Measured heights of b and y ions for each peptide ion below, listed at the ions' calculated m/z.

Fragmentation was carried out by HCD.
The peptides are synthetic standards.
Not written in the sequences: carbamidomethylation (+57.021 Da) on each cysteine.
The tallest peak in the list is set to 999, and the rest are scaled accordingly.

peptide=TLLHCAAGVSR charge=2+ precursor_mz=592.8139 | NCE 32
m/z 175.119, Int. 56 <y1>; m/z 215.139, Int. 355 <b2>; m/z 262.151, Int. 43 <y2>; m/z 328.223, Int. 31 <b3>; m/z 360.677, Int. 11 <y7²⁺>;
m/z 361.219, Int. 12 <y3>; m/z 418.241, Int. 72 <y4>; m/z 429.206, Int. 999 <y8²⁺>; m/z 465.282, Int. 103 <b4>; m/z 485.748, Int. 413 <y9²⁺>;
m/z 489.278, Int. 123 <y5>; m/z 542.290, Int. 68 <y10²⁺>; m/z 560.315, Int. 312 <y6>; m/z 625.313, Int. 51 <b5>; m/z 696.350, Int. 24 <b6>;
m/z 720.346, Int. 898 <y7>; m/z 767.387, Int. 27 <b7>; m/z 824.408, Int. 21 <b8>; m/z 857.405, Int. 557 <y8>; m/z 923.477, Int. 23 <b9>;
m/z 970.489, Int. 227 <y9>; m/z 1010.509, Int. 6 <b10>; m/z 1083.573, Int. 6 <y10>

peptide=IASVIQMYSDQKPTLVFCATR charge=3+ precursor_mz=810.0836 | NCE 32
m/z 175.119, Int. 115 <y1>; m/z 185.128, Int. 242 <b2>; m/z 272.160, Int. 136 <b3>; m/z 371.229, Int. 92 <b4>; m/z 507.234, Int. 49 <y4>;
m/z 654.303, Int. 175 <y5>; m/z 718.372, Int. 50 <y12²⁺>; m/z 753.371, Int. 158 <y6>; m/z 761.888, Int. 43 <y13²⁺>; m/z 843.419, Int. 82 <y14²⁺>;
m/z 866.455, Int. 75 <y7>; m/z 908.940, Int. 123 <y15²⁺>; m/z 967.503, Int. 86 <y8>; m/z 972.969, Int. 131 <y16²⁺>; m/z 1029.511, Int. 163 <y17²⁺>;
m/z 1064.556, Int. 999 <y9>; m/z 1122.561, Int. 81 <y19²⁺>; m/z 1158.080, Int. 75 <y20²⁺>; m/z 1192.651, Int. 103 <y10>; m/z 1320.709, Int. 112 <y11>;
m/z 1435.736, Int. 84 <y12>; m/z 1522.768, Int. 79 <y13>

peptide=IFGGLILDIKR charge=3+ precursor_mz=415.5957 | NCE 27
m/z 175.119, Int. 123 <y1>; m/z 208.653, Int. 46 <y3²⁺>; m/z 261.160, Int. 109 <b2>; m/z 266.166, Int. 11 <y4²⁺>; m/z 303.214, Int. 69 <y2>;
m/z 318.181, Int. 8 <b3>; m/z 322.708, Int. 70 <y5²⁺>; m/z 375.203, Int. 154 <b4>; m/z 379.250, Int. 183 <y6²⁺>; m/z 416.298, Int. 209 <y3>;
m/z 435.792, Int. 77 <y7²⁺>; m/z 464.303, Int. 130 <y8²⁺>; m/z 488.287, Int. 75 <b5>; m/z 492.814, Int. 625 <y9²⁺>; m/z 531.325, Int. 487 <y4>;
m/z 566.348, Int. 428 <y10²⁺>; m/z 601.371, Int. 17 <b6>; m/z 644.409, Int. 999 <y5>; m/z 757.493, Int. 429 <y6>; m/z 829.482, Int. 3 <b8>;
m/z 870.577, Int. 25 <y7>; m/z 927.599, Int. 46 <y8>; m/z 984.620, Int. 61 <y9>

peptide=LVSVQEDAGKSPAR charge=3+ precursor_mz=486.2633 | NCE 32
m/z 172.108, Int. 2 <y3²⁺>; m/z 175.119, Int. 65 <y1>; m/z 213.160, Int. 290 <b2>; m/z 215.624, Int. 1 <y4²⁺>; m/z 246.156, Int. 8 <y2>;
m/z 279.672, Int. 6 <y5²⁺>; m/z 300.192, Int. 40 <b3>; m/z 308.182, Int. 16 <y6²⁺>; m/z 343.209, Int. 134 <y3>; m/z 343.701, Int. 69 <y7²⁺>;
m/z 399.260, Int. 2 <b4>; m/z 401.214, Int. 46 <y8²⁺>; m/z 430.241, Int. 247 <y4>; m/z 465.736, Int. 71 <y9²⁺>; m/z 529.765, Int. 398 <y10²⁺>;
m/z 558.336, Int. 55 <y5>; m/z 579.299, Int. 166 <y11²⁺>; m/z 615.357, Int. 210 <y6>; m/z 622.815, Int. 999 <y12²⁺>; m/z 672.349, Int. 128 <y13²⁺>;
m/z 686.394, Int. 180 <y7>; m/z 771.388, Int. 2 <b7>; m/z 801.421, Int. 192 <y8>; m/z 842.425, Int. 1 <b8>; m/z 930.464, Int. 206 <y9>;
m/z 1058.522, Int. 128 <y10>; m/z 1157.591, Int. 5 <y11>

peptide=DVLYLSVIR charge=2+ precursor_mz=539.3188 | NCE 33
m/z 175.119, Int. 98 <y1>; m/z 215.103, Int. 782 <b2>; m/z 288.203, Int. 46 <y2>; m/z 294.197, Int. 4 <y5²⁺>; m/z 328.187, Int. 325 <b3>;
m/z 375.729, Int. 7 <y6²⁺>; m/z 387.271, Int. 70 <y3>; m/z 432.271, Int. 9 <y7²⁺>; m/z 474.303, Int. 480 <y4>; m/z 491.250, Int. 50 <b4>;
m/z 587.388, Int. 882 <y5>; m/z 604.334, Int. 8 <b5>; m/z 691.366, Int. 2 <b6>; m/z 750.451, Int. 999 <y6>; m/z 863.535, Int. 658 <y7>